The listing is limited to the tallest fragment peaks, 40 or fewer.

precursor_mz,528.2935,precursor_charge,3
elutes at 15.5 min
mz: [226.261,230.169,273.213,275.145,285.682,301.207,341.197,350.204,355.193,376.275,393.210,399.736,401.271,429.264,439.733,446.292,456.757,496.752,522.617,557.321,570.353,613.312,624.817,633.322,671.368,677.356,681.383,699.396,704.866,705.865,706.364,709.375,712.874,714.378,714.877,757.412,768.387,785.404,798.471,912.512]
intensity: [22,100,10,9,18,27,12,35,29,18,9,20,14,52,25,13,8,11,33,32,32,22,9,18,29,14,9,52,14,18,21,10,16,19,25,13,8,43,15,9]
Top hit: [TMT6plex]-AQQNNVEH[Carbamidomethyl]K[TMT6plex] - 90%
Mods: a TMT 6/10/11-plex tag on the N-terminus, carbamidomethylation on H8 and a TMT 6/10/11-plex tag on K9
Elemental formula: C61[13C]8H113N19[15N]2O21
Theoretical neutral mass: 1581.8629 Da
Precursor error: -2.7 ppm
Matched intensity: 68%
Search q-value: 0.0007
Organism: Homo sapiens
Neutral mass: 1581.859 Da
Order taken from the database: none
Peak annotations:
- y1, 376.28
- y2, 570.35
- y2 2+, 285.68
- y3, 699.40
- y3 2+, 350.20
- y4, 798.47
- y4 2+, 399.74
- y5, 912.51
- y5 2+, 456.76
- b1, 301.21
- b2, 429.26
- b3, 557.32
- b4, 671.37
- b5, 785.40
- y3-H2O, 681.38
- y3-H2O 2+, 341.20
- y8-NH3 2+, 633.32
- b5-NH3, 768.39
- a1, 273.21
- a2, 401.27
- a5, 757.41
- precursor-NH3 3+, 522.62
- tag ion, 230.17

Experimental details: Organism of origin: Homo sapiens. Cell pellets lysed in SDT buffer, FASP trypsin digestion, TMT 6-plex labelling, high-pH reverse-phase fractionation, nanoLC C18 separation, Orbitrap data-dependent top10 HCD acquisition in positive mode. The sample: strain: SaOS-2; material: osteosarcoma cells; tmt mix: MST4 overexpression and empty vector control, three replicates each. Digested with trypsin. Data were collected with HCD fragmentation on Orbitrap Fusion.